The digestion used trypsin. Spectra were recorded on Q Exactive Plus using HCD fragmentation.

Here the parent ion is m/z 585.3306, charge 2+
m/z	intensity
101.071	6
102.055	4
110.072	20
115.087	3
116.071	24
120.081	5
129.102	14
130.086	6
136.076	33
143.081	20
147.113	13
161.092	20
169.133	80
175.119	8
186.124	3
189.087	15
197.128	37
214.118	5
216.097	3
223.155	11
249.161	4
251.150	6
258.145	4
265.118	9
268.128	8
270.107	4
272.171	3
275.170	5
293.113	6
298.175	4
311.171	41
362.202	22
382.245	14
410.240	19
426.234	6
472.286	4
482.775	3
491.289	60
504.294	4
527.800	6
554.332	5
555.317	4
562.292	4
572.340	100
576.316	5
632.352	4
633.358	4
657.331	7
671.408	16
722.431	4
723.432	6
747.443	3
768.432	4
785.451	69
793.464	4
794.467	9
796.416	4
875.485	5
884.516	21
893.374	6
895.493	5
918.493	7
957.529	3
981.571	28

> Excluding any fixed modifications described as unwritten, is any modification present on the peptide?
No, none.

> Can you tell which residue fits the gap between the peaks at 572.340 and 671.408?
The residue mass of valine (V) is 99.068, which matches the gap of 99.068.

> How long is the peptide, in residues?
The peptide has 11 residues.

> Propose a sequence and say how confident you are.
1) STPVNVPISQK	0.99

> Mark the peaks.
101.07 imm(Q); 129.10 y(1)-H2O; 130.09 y(1)-NH3; 147.11 y(1); 161.09 a(2); 169.13 int(PV-CO); 186.12 int(VN-CO); 189.09 b(2); 197.13 int(PV); 214.12 int(VN); 216.10 int(SQ); 258.15 a(3); 268.13 b(3)-H2O; 275.17 y(2); 298.18 int(TPV); 311.17 int(PVN); 362.20 y(3); 410.24 int(PVNV); 426.23 int(PISQ); 482.78 y(9)-NH3++; 491.29 y(9)++; 554.33 y(5)-H2O; 555.32 y(5)-NH3; 572.34 y(5); 671.41 y(6); 768.43 y(7)-NH3; 785.45 y(7); 884.52 y(8); 895.49 b(9); 981.57 y(9)

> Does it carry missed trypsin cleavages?
No, none.